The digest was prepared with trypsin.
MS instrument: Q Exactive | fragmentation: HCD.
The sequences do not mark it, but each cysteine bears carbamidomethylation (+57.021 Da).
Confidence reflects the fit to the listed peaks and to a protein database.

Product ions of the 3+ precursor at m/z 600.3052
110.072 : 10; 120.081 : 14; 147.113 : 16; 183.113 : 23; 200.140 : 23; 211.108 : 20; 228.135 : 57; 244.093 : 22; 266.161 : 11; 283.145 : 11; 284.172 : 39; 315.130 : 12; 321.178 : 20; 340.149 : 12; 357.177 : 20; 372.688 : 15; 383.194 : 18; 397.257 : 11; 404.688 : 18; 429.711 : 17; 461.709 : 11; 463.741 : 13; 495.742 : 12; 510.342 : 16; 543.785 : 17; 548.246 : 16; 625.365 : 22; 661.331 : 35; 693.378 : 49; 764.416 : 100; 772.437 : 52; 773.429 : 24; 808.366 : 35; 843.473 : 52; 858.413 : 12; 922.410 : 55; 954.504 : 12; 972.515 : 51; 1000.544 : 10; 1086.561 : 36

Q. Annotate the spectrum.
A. 764.416 is y8, 922.410 is b7, 693.378 is y7, 808.366 is b6, 661.331 is b5, 321.178 is y3, 404.688 is b6++, 147.113 is y1, 548.246 is b4, 120.081 is Imm-F, 858.413 is b7-CH4SO, 461.709 is b7++

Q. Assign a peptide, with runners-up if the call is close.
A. FREDLM(ox)NIAGTTLSSK - 99%

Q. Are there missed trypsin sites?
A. 1, after R2.

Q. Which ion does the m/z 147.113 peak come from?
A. m/z 147.113: y1, the last residue (K), charge 1+.